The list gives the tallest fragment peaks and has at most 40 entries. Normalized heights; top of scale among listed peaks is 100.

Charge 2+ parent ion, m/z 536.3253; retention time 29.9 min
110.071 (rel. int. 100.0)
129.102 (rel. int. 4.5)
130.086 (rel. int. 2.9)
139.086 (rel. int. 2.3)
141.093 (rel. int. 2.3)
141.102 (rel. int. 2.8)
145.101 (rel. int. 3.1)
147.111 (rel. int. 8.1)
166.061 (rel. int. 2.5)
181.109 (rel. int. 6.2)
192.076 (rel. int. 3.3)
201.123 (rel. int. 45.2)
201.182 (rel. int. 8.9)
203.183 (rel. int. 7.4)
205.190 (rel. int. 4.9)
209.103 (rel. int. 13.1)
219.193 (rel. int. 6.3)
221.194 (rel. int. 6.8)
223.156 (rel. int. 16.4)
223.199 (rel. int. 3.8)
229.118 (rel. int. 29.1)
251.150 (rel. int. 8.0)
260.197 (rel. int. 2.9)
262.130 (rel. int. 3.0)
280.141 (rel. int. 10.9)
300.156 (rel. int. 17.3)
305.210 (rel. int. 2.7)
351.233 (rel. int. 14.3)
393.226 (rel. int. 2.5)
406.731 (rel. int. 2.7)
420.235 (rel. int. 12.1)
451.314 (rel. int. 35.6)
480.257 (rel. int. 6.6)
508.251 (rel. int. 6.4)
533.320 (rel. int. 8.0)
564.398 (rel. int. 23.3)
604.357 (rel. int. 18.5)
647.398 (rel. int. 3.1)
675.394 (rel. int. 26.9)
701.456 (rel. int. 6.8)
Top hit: DIAAHIK[iTRAQ8plex]
Conf.: 0.95
Elemental formula: C41[13C]7H82N13[15N]O13; Calculated monoisotopic mass: 1070.6391 Da; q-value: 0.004; Precursor neutral mass: 1070.636 Da; Stretches of unproven order: D1-I2
Peaks accounted for: 451.314 = y1; 564.398 = y2; 701.456 = y3; 229.118 = b2; 300.156 = b3; 508.251 = b5; 201.123 = a2; 480.257 = a5; 181.109 = int. AH-CO; 209.103 = int. AH; 223.156 = int. HI-CO; 251.150 = int. HI; 280.141 = int. AAH; 393.226 = int. IAAH; 110.071 = imm. H; 305.210 = cleaved tag

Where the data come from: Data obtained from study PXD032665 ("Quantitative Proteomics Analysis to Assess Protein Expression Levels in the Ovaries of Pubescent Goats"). This sample is of Capra hircus origin. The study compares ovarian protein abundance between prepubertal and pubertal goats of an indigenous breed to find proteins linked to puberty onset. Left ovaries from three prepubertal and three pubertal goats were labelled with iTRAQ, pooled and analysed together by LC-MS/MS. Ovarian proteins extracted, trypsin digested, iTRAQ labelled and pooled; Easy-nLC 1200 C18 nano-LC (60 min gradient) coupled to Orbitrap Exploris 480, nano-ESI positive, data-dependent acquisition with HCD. Digestion protease: trypsin.